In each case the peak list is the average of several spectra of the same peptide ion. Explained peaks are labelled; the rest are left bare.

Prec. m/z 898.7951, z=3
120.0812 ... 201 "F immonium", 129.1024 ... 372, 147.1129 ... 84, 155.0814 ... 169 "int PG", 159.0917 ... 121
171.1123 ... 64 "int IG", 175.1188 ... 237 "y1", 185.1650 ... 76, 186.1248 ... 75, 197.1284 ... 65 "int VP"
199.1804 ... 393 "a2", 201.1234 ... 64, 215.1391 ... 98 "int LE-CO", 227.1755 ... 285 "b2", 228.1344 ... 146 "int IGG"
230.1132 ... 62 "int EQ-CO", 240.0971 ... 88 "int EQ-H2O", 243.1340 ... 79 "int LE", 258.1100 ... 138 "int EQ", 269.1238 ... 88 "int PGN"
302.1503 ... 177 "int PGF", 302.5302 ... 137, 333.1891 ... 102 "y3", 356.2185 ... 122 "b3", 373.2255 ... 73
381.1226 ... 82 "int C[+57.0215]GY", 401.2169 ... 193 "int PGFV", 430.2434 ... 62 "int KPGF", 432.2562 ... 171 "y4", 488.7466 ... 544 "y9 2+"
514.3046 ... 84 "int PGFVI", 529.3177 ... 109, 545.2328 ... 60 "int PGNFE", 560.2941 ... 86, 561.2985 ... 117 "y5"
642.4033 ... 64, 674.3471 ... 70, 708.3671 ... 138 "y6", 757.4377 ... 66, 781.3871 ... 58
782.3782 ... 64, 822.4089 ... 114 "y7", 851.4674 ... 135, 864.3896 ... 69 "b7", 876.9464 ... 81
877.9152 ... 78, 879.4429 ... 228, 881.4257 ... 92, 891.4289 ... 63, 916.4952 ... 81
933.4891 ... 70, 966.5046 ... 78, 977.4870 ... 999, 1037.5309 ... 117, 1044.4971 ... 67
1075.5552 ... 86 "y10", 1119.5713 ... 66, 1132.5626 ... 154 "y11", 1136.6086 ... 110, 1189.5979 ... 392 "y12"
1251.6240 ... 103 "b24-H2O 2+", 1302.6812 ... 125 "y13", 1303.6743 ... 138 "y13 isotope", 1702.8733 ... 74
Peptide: ILEQC[+57.0215]GYKPGFVIGGVPGNFEVSAR - high
Modifications: carbamidomethylation on C5; Backbone bonds with an ion: 14 of 24; Order taken from the database: Q4-Y7, K8-V12, P17-G18, S23-A24

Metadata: The sample was sourced from Escherichia coli. Fragmentation used: HCD.